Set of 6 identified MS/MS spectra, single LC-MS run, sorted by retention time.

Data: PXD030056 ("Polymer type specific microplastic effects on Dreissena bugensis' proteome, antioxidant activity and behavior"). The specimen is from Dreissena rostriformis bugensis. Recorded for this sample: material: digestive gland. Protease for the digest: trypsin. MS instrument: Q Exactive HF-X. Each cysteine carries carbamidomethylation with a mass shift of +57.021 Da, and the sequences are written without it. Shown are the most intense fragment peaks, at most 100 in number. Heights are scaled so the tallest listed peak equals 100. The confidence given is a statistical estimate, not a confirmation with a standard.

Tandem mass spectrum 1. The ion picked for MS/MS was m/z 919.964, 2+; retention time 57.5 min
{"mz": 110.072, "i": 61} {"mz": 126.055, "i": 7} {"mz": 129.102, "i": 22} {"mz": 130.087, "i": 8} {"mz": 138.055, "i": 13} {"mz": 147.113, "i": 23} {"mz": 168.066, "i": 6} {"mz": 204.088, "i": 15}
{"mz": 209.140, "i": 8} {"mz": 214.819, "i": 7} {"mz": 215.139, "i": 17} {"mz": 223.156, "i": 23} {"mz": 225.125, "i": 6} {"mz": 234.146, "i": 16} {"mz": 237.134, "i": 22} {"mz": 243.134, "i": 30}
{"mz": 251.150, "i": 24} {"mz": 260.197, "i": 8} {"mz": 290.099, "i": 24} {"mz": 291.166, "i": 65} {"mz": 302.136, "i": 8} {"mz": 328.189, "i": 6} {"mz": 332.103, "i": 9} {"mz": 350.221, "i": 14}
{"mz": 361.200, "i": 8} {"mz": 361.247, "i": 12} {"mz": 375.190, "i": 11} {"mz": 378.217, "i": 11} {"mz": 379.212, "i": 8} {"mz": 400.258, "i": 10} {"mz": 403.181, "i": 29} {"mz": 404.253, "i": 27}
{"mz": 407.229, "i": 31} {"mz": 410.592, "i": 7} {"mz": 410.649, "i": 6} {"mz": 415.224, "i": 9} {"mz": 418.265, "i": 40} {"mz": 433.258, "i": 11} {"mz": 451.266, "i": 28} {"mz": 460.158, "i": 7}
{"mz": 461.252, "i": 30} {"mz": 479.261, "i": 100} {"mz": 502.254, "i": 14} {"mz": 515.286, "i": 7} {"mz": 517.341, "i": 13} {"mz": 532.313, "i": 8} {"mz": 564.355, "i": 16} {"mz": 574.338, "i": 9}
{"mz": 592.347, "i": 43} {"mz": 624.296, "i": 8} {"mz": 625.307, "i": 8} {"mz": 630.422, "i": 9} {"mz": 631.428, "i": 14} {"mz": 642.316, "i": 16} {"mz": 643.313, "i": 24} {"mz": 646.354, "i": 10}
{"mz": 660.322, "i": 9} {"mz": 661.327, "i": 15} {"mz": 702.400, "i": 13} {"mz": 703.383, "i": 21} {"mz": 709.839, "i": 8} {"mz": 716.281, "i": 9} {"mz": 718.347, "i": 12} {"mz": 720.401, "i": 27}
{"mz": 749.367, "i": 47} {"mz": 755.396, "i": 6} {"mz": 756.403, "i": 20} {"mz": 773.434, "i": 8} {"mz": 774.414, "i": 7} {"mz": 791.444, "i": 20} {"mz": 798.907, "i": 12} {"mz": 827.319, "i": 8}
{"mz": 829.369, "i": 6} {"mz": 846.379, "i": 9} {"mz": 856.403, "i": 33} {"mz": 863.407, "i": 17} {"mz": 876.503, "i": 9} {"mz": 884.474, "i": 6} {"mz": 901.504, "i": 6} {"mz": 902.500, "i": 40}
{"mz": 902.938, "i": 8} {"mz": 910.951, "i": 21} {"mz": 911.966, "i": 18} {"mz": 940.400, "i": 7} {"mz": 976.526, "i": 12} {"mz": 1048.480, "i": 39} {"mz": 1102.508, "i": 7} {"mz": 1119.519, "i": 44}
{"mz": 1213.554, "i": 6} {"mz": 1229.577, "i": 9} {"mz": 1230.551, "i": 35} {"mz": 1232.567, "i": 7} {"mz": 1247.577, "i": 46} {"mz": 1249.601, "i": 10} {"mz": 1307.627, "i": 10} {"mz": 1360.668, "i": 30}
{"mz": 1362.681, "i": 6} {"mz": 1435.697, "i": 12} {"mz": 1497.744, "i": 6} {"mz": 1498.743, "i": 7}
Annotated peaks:
m/z 147.113: y1 +K
m/z 234.146: y2 +S
m/z 291.166: y3 +G
m/z 404.253: y4 +I
m/z 532.313: y5 +Q
m/z 646.354: y6 +N
m/z 703.383: y7 +G
m/z 863.407: y8 +C
m/z 1048.480: y10 +GQ
m/z 1119.519: y11 +A
m/z 1247.577: y12 +Q
m/z 624.296: y12²⁺
m/z 1360.668: y13 +I
m/z 1497.744: y14 +H
m/z 749.367: y14²⁺
m/z 798.907: y15²⁺ +V
m/z 243.134: b2 +EI
m/z 479.261: b4 +VH
m/z 592.347: b5 +I
m/z 720.401: b6 +Q
m/z 791.444: b7 +A
m/z 976.526: b9 +GQ
m/z 1307.627: b12 +CGN
m/z 1435.697: b13 +Q
m/z 718.347: b13²⁺
m/z 129.102: y1-H2O
m/z 130.087: y1-NH3
m/z 515.286: y5-NH3
m/z 846.379: y8-NH3
m/z 1102.508: y11-NH3
m/z 1229.577: y12-H2O
m/z 1230.551: y12-NH3
m/z 225.125: b2-H2O
m/z 461.252: b4-H2O
m/z 574.338: b5-H2O
m/z 702.400: b6-H2O
m/z 773.434: b7-H2O
m/z 774.414: b7-NH3
m/z 709.839: b13-NH3²⁺
m/z 215.139: a2
m/z 451.266: a4
m/z 564.355: a5
m/z 910.951: p-H2O²⁺
m/z 209.140: int(VH-CO)
m/z 223.156: int(HI-CO)
m/z 237.134: int(VH)
m/z 251.150: int(HI)
m/z 332.103: int(CGN)
m/z 350.221: int(IVH)
m/z 379.212: int(HIQ)
m/z 110.072: imm H
m/z 1498.743: y14 isotope
Top hit: EIVHIQAGQCGNQIGSK (0.99)
Modified residues: only the fixed ones; Intensity explained: 65%; Neutral mass: 1837.913 Da

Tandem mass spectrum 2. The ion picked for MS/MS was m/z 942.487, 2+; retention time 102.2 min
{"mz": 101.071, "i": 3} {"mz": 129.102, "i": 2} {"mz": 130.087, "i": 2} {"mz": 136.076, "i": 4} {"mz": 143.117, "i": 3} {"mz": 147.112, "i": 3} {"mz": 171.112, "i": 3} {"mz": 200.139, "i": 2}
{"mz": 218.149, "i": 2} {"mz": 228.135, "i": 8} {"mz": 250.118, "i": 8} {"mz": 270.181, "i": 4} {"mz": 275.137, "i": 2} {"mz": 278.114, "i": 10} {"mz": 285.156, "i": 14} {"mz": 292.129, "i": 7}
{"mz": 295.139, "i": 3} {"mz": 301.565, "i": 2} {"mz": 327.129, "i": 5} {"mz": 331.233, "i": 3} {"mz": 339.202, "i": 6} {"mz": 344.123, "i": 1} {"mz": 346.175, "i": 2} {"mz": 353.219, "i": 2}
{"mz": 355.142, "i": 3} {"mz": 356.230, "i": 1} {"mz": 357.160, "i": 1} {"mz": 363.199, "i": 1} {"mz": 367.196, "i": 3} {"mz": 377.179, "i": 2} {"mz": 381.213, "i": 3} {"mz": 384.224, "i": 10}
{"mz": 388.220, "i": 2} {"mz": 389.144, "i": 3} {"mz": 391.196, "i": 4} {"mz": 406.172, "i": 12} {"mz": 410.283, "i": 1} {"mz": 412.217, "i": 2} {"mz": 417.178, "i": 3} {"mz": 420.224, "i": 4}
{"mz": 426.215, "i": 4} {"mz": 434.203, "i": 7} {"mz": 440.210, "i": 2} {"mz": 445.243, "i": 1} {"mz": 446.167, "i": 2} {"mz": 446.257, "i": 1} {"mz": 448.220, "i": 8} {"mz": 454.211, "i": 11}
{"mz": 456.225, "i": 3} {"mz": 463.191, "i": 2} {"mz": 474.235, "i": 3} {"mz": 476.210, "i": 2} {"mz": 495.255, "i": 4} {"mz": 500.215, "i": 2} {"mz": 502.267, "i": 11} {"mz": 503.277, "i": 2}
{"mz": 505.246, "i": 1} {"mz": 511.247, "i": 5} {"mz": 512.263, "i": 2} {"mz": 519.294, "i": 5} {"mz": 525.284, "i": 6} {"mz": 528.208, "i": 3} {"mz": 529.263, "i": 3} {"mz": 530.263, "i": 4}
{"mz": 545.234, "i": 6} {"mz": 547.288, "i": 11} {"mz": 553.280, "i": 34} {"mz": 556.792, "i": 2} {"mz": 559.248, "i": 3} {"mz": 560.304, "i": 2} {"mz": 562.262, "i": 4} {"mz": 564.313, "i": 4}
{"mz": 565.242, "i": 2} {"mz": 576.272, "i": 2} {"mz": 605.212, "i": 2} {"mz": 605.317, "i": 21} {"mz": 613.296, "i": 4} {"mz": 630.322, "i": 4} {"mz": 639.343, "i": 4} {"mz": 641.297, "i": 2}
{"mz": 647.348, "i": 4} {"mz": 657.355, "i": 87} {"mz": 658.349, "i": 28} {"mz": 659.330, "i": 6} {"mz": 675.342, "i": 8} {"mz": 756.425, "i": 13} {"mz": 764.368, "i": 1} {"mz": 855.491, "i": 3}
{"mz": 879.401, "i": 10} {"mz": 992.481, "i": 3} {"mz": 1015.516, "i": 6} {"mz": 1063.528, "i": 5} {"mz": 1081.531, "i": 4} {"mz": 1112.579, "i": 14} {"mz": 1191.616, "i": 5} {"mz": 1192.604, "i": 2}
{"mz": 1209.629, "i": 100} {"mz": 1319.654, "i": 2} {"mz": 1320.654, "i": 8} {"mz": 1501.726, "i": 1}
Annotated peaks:
m/z 147.112: y1 +K
m/z 218.149: y2 +A
m/z 331.233: y3 +L
m/z 446.257: y4 +D
m/z 503.277: y5 +G
m/z 560.304: y6 +G
m/z 657.355: y7 +P
m/z 756.425: y8 +V
m/z 855.491: y9 +V
m/z 1015.516: y10 +C
m/z 1112.579: y11 +P
m/z 556.792: y11²⁺
m/z 1209.629: y12 +P
m/z 605.317: y12²⁺
m/z 270.181: b3 +VGI
m/z 384.224: b4 +N
m/z 547.288: b5 +Y
m/z 675.342: b6 +Q
m/z 130.087: y1-NH3
m/z 200.139: y2-H2O
m/z 639.343: y7-H2O
m/z 1191.616: y12-H2O
m/z 1192.604: y12-NH3
m/z 1320.654: y13-NH3
m/z 367.196: b4-NH3
m/z 530.263: b5-NH3
m/z 129.102: a2
m/z 356.230: a4
m/z 519.294: a5
m/z 647.348: a6
m/z 143.117: int(GI-CO)
m/z 171.112: int(GI)
m/z 228.135: int(IN)
m/z 250.118: int(NY-CO)
m/z 278.114: int(NY)
m/z 285.156: int(GIN)
m/z 292.129: int(YQ)
m/z 327.129: int(PGGD)
m/z 353.219: int(VVPG)
m/z 355.142: int(PPC)
m/z 357.160: int(PCV)
m/z 391.196: int(INY)
m/z 406.172: int(NYQ)
m/z 440.210: int(PGGDL)
m/z 448.220: int(GINY)
m/z 454.211: int(PPCV)
m/z 456.225: int(PCVV)
m/z 511.247: int(PGGDLA)
m/z 553.280: int(PPCVV)
m/z 101.071: imm Q
m/z 136.076: imm Y
Top hit: VGINYQPPCVVPGGDLAK (0.99)
Modified residues: only the fixed ones; Intensity explained: 72%; Neutral mass: 1882.959 Da

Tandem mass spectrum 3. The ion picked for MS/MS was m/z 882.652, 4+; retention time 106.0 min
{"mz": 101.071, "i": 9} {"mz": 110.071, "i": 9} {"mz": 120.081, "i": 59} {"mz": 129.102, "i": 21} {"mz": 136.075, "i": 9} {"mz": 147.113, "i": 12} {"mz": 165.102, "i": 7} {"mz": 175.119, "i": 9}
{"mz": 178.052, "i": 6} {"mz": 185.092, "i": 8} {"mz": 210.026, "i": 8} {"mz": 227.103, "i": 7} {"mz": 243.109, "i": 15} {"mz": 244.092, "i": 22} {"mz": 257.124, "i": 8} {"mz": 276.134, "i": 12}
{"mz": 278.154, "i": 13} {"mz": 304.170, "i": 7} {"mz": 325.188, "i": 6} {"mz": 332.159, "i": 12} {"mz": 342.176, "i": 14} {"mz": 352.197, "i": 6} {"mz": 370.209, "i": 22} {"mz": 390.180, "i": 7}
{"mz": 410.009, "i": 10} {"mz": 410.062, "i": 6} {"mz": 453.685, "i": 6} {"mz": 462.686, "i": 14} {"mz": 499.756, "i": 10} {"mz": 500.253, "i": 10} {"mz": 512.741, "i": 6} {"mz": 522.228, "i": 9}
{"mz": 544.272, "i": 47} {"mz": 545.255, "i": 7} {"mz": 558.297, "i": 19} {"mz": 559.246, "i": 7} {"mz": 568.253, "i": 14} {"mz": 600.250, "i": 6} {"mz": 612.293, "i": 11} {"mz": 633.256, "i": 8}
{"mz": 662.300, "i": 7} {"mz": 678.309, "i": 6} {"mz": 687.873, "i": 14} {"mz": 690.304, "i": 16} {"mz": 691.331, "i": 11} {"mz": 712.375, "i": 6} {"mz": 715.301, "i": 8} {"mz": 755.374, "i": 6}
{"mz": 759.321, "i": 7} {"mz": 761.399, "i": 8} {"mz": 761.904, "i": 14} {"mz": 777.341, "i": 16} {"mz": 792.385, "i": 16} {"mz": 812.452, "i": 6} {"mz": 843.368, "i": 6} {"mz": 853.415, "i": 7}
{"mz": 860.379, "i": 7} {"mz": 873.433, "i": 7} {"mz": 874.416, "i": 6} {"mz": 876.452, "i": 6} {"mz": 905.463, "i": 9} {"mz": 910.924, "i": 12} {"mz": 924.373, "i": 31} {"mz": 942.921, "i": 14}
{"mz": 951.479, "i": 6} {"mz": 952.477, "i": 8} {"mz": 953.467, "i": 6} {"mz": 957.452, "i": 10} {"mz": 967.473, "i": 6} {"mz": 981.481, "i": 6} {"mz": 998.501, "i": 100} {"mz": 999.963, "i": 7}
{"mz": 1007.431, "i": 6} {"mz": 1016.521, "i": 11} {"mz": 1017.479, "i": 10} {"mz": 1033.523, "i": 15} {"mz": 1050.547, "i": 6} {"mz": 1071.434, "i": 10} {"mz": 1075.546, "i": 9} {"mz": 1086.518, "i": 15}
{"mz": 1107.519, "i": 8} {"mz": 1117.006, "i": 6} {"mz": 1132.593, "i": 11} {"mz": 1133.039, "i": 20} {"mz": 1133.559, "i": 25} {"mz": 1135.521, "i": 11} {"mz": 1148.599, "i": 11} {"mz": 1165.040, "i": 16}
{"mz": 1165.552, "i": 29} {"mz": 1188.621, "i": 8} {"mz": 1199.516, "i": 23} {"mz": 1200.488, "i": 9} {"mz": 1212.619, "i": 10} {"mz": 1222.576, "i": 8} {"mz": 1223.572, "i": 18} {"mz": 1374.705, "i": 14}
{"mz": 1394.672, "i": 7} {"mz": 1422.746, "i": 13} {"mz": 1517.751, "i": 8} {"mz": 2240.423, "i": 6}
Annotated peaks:
m/z 147.113: y1 +K
m/z 278.154: y2 +M
m/z 755.374: y6
m/z 1086.518: y9 +ETT
m/z 1223.572: y10 +H
m/z 612.293: y10²⁺
m/z 942.921: y17²⁺
m/z 1165.040: y21²⁺
m/z 690.304: b5
m/z 777.341: b6 +S
m/z 924.373: b7 +M(+15.99)
m/z 462.686: b7²⁺
m/z 1071.434: b8 +F
m/z 1199.516: b9 +Q
m/z 600.250: b9²⁺
m/z 129.102: y1-H2O
m/z 910.924: y17-CH4SO²⁺
m/z 1107.519: y20-H2O²⁺
m/z 1133.039: y21-CH4SO²⁺
m/z 759.321: b6-H2O
m/z 453.685: b7-H2O²⁺
m/z 332.159: int(PSF)
m/z 101.071: imm Q
m/z 110.071: imm H
m/z 120.081: imm F
m/z 136.075: imm Y
m/z 1165.552: y21²⁺ isotope
Top hit: FRCPESM(+15.99)FQPSFLGM(+15.99)ESAGIHETTYNSIMK (0.90)
Modified residues: oxidation on M7 and oxidation on M15; Intensity explained: 34%; Neutral mass: 3526.579 Da

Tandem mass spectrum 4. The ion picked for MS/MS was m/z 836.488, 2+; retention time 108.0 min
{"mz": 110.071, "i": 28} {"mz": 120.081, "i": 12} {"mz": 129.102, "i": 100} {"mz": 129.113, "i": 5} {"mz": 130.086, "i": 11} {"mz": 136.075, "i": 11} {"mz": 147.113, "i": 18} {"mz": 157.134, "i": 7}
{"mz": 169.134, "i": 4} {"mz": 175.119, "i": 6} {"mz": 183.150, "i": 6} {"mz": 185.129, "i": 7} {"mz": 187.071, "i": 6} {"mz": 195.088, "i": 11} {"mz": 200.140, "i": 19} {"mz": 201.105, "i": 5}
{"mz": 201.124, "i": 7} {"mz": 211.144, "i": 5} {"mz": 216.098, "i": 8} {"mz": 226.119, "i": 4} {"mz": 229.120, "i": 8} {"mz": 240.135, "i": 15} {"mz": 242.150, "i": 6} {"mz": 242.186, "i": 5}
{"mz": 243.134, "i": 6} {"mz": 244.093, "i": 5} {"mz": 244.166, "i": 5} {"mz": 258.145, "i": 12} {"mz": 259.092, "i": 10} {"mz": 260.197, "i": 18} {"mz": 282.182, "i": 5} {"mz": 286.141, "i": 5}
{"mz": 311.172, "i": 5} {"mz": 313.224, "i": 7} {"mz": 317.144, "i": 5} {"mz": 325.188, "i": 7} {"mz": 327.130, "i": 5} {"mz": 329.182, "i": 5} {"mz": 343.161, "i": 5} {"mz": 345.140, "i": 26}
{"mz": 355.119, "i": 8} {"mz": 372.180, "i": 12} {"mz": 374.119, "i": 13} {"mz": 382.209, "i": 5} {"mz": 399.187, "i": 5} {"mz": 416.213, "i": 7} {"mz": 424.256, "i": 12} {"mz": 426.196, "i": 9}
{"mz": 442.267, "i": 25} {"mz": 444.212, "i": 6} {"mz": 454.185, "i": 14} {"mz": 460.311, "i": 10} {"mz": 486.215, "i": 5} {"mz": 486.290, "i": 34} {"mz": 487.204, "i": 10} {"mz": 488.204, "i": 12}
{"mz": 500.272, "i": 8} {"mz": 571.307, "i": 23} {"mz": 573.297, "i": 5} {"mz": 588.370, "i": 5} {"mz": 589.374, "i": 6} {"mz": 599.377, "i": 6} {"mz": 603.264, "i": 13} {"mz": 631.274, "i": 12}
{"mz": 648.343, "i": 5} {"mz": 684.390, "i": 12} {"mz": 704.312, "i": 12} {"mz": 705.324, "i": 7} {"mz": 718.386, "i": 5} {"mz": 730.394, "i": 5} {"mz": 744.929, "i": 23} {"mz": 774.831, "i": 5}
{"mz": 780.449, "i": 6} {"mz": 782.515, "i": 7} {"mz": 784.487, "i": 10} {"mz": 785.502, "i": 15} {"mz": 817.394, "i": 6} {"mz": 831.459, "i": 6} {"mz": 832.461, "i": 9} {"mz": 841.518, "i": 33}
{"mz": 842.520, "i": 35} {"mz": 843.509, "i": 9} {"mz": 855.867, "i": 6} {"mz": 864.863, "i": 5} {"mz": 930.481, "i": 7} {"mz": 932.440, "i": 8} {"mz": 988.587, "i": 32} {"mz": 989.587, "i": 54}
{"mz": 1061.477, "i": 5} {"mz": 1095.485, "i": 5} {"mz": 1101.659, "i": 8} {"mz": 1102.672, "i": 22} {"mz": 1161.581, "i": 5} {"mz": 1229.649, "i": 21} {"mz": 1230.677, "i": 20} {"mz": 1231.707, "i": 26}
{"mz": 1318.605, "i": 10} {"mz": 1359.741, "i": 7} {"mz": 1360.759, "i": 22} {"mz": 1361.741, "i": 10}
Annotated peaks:
m/z 147.113: y1 +K
m/z 260.197: y2 +L
m/z 460.311: y4 +SI
m/z 588.370: y5 +Q
m/z 784.487: y7 +PV
m/z 841.518: y8 +G
m/z 988.587: y9 +F
m/z 1101.659: y10 +I
m/z 1359.741: y12 +EE
m/z 185.129: b2 +IA
m/z 313.224: b3 +K
m/z 442.267: b4 +E
m/z 571.307: b5 +E
m/z 684.390: b6 +I
m/z 831.459: b7 +F
m/z 129.102: y1-H2O
m/z 130.086: y1-NH3
m/z 242.186: y2-H2O
m/z 424.256: b4-H2O
m/z 157.134: a2
m/z 311.172: int(AKE-H2O)
m/z 325.188: int(PVQ)
m/z 329.182: int(AKE)
m/z 382.209: int(GPVQ)
m/z 500.272: int(KEEI)
m/z 120.081: imm F
m/z 842.520: y8 isotope
Top hit: IAKEEIFGPVQSILK (0.99)
Modified residues: none; Intensity explained: 36%; Neutral mass: 1670.961 Da

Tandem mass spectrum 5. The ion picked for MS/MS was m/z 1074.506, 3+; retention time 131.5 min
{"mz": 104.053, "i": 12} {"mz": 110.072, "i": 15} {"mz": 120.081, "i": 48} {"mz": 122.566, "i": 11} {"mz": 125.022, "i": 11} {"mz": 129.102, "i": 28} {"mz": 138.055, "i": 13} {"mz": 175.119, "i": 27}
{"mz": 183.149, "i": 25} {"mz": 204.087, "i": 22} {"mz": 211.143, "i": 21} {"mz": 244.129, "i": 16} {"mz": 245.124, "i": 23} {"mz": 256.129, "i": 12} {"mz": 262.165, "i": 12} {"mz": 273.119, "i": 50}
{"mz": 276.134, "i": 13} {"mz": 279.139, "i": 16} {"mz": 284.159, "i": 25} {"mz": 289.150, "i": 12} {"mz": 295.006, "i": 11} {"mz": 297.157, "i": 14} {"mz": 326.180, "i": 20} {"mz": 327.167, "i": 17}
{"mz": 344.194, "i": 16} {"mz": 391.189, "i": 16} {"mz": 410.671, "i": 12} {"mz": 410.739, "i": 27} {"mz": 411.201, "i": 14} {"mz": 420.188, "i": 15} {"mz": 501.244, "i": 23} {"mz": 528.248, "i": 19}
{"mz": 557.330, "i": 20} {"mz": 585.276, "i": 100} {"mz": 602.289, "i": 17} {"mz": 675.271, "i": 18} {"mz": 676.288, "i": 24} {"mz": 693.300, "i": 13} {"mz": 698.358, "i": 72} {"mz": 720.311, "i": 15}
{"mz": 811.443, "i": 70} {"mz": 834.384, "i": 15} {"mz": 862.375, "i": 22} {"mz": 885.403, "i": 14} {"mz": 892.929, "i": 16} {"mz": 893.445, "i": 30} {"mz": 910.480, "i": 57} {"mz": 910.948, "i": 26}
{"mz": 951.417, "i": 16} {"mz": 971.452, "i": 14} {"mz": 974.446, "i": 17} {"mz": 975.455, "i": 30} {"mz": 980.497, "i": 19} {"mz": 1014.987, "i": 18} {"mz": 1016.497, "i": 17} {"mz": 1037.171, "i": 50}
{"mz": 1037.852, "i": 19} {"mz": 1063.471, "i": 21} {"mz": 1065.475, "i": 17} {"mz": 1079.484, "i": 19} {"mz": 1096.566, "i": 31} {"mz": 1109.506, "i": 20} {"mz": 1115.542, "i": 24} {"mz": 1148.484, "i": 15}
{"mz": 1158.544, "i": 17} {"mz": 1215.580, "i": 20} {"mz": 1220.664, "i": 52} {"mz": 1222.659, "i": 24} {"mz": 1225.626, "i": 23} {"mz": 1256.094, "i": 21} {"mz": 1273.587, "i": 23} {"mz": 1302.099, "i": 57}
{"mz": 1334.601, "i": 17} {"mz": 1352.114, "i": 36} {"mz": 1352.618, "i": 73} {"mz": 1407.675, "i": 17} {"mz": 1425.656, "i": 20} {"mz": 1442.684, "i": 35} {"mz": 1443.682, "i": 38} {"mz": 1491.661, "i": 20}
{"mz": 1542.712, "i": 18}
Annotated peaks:
m/z 175.119: y1 +R
m/z 391.189: y3 +SE
m/z 528.248: y4 +H
m/z 585.276: y5 +G
m/z 698.358: y6 +L
m/z 811.443: y7 +I
m/z 1225.626: y10 +EWV
m/z 1442.684: y12 +GC
m/z 892.929: y15²⁺ +KDV
m/z 1014.987: y17²⁺ +MI
m/z 1158.544: y20²⁺ +SAE
m/z 1215.580: y21²⁺ +N
m/z 1352.114: y24²⁺ +TGD
m/z 1425.656: y25²⁺ +F
m/z 244.129: b3 +VGS
m/z 1063.471: b21²⁺
m/z 501.244: b6-H2O
m/z 602.289: b7-H2O
m/z 129.102: a2
m/z 273.119: int(NSA)
m/z 276.134: int(GAF)
m/z 104.053: imm M
m/z 110.072: imm H
m/z 120.081: imm F
m/z 1352.618: y24²⁺ isotope
m/z 1443.682: y12 isotope
Top hit: VGSGAFTGDNSAEMIKDVGCEWVILGHSER (0.99)
Modified residues: only the fixed ones; Intensity explained: 42%; Neutral mass: 3220.496 Da

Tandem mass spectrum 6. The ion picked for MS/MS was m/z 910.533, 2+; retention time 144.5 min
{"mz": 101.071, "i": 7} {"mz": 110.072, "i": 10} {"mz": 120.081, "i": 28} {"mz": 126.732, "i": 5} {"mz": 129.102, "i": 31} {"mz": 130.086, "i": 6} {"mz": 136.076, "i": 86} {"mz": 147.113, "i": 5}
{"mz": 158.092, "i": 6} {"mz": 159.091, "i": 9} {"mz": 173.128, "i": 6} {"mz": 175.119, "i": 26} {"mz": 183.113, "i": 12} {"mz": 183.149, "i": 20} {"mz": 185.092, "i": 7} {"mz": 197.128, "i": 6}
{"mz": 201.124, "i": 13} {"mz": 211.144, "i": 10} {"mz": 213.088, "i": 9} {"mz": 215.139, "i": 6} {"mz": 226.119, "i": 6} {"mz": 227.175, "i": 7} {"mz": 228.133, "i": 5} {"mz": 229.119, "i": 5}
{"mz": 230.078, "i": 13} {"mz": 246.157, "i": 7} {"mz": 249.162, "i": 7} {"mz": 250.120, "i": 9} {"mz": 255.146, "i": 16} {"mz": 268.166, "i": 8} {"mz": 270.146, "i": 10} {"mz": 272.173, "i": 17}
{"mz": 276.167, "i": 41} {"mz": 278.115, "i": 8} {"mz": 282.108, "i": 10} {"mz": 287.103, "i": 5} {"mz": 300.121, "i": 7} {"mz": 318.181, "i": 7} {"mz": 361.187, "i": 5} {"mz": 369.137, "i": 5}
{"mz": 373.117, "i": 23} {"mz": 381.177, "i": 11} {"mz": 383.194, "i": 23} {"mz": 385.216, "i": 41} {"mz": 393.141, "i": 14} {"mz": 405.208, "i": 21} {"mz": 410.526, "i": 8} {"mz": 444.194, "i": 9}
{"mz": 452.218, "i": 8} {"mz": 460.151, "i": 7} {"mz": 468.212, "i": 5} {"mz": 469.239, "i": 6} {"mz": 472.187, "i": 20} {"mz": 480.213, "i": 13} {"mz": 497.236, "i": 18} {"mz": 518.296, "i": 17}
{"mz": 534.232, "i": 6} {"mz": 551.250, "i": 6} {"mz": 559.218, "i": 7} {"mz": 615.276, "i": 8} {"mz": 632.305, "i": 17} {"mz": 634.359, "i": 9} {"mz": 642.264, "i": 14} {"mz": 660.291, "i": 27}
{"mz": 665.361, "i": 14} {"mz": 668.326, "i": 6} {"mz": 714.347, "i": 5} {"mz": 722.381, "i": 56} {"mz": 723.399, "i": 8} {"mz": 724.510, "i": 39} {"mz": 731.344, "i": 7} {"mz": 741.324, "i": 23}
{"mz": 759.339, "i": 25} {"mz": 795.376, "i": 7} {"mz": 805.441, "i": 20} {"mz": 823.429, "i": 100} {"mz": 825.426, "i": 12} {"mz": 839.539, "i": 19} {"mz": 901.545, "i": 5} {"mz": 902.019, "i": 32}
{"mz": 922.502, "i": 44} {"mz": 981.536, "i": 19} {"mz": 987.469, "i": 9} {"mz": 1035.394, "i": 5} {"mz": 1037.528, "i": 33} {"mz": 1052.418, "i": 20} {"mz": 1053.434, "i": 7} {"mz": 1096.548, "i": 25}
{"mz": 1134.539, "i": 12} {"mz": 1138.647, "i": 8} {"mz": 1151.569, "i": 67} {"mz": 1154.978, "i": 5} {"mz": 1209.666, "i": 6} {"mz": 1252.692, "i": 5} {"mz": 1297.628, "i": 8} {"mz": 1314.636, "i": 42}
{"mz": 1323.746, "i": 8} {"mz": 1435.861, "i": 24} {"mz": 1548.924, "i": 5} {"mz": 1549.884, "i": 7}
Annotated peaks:
m/z 175.119: y1 +R
m/z 272.173: y2 +P
m/z 724.510: y6
m/z 839.539: y7 +D
m/z 1138.647: y10 +SPD
m/z 1435.861: y13 +ALI
m/z 385.216: b3 +RLD
m/z 981.536: b9
m/z 1096.548: b10 +D
m/z 1209.666: b11 +L
m/z 1548.924: b14 +LIL
m/z 158.092: y1-NH3
m/z 255.146: y2-NH3
m/z 901.545: p-H2O²⁺
m/z 902.019: p-NH3²⁺
Top hit: RLDALISPDDLLILPR (0.90)
Modified residues: none; Intensity explained: 18%; Neutral mass: 1819.051 Da